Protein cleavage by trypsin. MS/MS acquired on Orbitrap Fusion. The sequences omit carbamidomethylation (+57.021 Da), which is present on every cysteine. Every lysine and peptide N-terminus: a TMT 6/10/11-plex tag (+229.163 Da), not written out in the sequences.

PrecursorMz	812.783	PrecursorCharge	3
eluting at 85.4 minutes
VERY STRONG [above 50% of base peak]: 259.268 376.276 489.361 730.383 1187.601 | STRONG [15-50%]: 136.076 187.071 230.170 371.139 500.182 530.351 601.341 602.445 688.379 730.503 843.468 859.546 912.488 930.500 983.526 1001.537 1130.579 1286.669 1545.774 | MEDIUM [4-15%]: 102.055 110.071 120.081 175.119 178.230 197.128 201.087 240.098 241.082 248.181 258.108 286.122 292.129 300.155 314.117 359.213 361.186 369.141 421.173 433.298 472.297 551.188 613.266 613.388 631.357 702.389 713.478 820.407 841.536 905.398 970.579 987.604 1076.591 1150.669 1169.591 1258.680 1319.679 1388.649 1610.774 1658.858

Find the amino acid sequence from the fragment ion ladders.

Precursor: m/z 812.783; charge: 3+; neutral mass: 2435.327 Da.

y ions: C-terminus first, starting mass water plus a proton (19.018):
y1 376.276: +357.258 = K(+229.16)
y2 489.361: +113.085 = L/I
y3 602.445: +113.084 = L/I
y4 730.503: +128.058 = Q
y5 859.546: +129.043 = E
y6 987.604: +128.058 = Q
y7 1150.669: +163.065 = Y
Last y -> MH+ (whole peptide): 1285.67 = an unassigned stretch

b fragments, read from the N-terminus, starting with one proton (1.007):
b1 359.213: +358.206 = E with the terminal +229.16
b2 472.297: +113.084 = L/I
b3 601.341: +129.044 = E
b4 730.383: +129.042 = E
b5 843.468: +113.085 = L/I
b6 930.500: +87.032 = S
b7 1001.537: +71.037 = A
b8 1130.579: +129.042 = E
b9 1187.601: +57.022 = G
b10 1286.669: +99.068 = V

Sequence matched: ELEELSAEGVYQEQILK (theoretical mass 2435.320 Da). The ladders do not distinguish L from I.

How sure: confident, 99%
Explained peaks: {"immonium E": 102.055, "immonium Y": 136.076, "int(EG)": 187.071, "int(AE)": 201.087, "cleaved tag": 230.170, "int(QE-H2O)": 240.098, "int(QE)": 258.108, "int(YQ)": 292.129, "b1": 359.213, "y1": 376.276, "int(YQE)": 421.173, "b2": 472.297, "y2": 489.361, "b3": 601.341, "y3": 602.445, "a4": 702.389, "y4-NH3": 713.478, "b4": 730.383, "y4": 730.503, "y5-H2O": 841.536, "b5": 843.468, "y5": 859.546, "b6-H2O": 912.488, "b6": 930.500, "y6-NH3": 970.579, "b7-H2O": 983.526, "y6": 987.604, "b7": 1001.537, "b8": 1130.579, "y7": 1150.669, "b9-H2O": 1169.591, "b9": 1187.601, "a10": 1258.680, "b10": 1286.669}